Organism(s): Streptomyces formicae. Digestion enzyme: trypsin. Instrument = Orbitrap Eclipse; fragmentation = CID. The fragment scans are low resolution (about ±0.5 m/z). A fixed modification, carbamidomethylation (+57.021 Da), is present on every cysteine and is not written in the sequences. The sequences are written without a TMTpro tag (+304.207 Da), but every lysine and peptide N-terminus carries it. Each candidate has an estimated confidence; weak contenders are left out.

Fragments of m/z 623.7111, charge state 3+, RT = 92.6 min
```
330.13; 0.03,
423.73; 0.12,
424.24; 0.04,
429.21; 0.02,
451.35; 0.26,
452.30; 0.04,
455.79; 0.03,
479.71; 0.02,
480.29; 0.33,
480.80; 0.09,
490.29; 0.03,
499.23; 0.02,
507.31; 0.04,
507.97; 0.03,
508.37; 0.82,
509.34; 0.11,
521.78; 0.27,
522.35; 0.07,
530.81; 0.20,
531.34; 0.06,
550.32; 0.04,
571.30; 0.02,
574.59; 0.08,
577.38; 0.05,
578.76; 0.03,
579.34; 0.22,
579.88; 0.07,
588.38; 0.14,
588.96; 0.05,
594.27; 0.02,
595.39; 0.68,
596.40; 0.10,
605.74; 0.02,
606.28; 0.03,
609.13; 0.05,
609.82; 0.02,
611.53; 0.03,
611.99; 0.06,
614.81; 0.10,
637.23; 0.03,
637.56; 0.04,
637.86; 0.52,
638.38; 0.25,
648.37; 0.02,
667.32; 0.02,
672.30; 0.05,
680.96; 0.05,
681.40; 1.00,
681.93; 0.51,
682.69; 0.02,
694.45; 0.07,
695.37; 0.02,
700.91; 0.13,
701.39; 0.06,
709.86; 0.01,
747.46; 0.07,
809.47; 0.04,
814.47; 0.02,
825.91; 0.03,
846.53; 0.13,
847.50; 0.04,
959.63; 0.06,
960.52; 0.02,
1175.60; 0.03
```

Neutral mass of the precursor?
Multiplying (m/z − 1.00728) by 3 gives a neutral mass of 1868.111 Da.

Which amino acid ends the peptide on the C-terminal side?
That is lysine (K).

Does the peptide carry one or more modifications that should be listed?
Modifications to report: none.

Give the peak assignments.
451.35 is y1; 508.37 is y2; 595.39 is y3; 694.45 is y4; 809.47 is y5; 455.79 is y6++; 611.53 is y9++; 648.37 is b3; 747.46 is b4; 846.53 is b5; 423.73 is b5++; 959.63 is b6; 480.29 is b6++; 530.81 is b7++; 1175.60 is b8; 588.38 is b8++; 637.86 is b9++; 681.40 is b10++; 577.38 is y3-H2O; 521.78 is b7-H2O++; 579.34 is b8-H2O++; 700.91 is b11-H2O++; 452.30 is y1 isotope; 509.34 is y2 isotope; 596.40 is y3 isotope; 695.37 is y4 isotope; 847.50 is b5 isotope; 960.52 is b6 isotope

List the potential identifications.
TLEVVLTDVSGK (99%)

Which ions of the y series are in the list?
y1, y2, y3, y4, y5, y6 and y9.

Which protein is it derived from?
Serine/threonine-protein phosphatase (J4032_30245, A0ABY3WZI3), residues 197 to 208; it is shared, with other genes numbering 1.